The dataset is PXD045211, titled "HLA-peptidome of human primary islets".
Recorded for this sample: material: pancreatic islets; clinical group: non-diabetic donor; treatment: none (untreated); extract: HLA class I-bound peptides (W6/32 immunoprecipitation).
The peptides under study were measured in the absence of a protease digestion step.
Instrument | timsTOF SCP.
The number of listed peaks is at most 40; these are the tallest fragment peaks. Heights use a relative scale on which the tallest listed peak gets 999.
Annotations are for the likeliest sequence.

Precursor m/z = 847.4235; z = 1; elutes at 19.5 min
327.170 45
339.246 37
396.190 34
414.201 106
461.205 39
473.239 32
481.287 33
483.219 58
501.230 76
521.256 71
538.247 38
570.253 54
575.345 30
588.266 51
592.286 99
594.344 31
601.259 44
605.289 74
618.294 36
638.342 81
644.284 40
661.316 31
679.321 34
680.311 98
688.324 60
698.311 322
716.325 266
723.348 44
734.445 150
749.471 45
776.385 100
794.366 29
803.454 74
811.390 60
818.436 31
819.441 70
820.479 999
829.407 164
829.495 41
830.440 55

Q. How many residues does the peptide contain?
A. 9 residues long.

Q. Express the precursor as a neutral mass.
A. M = (m/z − 1.00728) × 1 = 846.416 Da.

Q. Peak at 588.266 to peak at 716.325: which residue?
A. The step is 128.059; glutamine (Q) has residue mass 128.059 and matches it.

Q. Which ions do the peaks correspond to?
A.
698.311: b8-H2O+
716.325: b8+
829.407: p-H2O+
414.201: b5+
776.385: y8+
592.286: y6+
501.230: b6+
521.256: y5+
688.324: a8+
483.219: b6-H2O+
570.253: b7-H2O+
588.266: b7+
327.170: b4+
679.321: y7+
396.190: b5-H2O+
473.239: a6+
661.316: y7-H2O+

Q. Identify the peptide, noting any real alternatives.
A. APSASSSQL [very high]

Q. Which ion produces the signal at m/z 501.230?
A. Peak m/z 501.230 -> b6+: the first 6 residues (APSASS), charge 1+.

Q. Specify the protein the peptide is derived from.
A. Inactive tyrosine-protein kinase PRAG1 (PRAG1, Q86YV5), residues 915 to 923.